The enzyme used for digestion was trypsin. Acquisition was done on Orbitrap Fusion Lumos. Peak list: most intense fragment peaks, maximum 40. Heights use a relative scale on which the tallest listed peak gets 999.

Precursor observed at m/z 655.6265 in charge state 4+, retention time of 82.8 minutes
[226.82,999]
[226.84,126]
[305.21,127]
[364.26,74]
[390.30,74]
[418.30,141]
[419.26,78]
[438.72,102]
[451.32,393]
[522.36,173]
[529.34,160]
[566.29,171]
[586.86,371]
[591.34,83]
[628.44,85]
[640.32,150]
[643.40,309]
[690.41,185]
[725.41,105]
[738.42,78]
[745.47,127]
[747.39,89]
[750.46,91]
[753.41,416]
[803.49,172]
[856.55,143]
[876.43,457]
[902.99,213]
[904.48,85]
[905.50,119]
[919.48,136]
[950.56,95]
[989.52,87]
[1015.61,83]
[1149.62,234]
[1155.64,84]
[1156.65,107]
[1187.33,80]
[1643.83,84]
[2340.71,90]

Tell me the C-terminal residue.
Lysine [K].

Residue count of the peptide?
Its length is 15 residues.

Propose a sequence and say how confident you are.
[TMTpro]-NVNDELMTLLN[Deamidated]SSK[TMTpro]K[TMTpro] (prob. 98%)

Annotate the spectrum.
305.21 is cleaved tag, 419.26 is b1, 451.32 is y1, 529.34 is y4²⁺, 586.86 is y5²⁺, 643.40 is y6²⁺, 747.39 is b4, 750.46 is y8²⁺, 876.43 is b5, 989.52 is b6

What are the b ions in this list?
b1, b4, b5 and b6.

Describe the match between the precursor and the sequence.
Referenced to the computed m/z of 655.6265, the error is -0.1 ppm.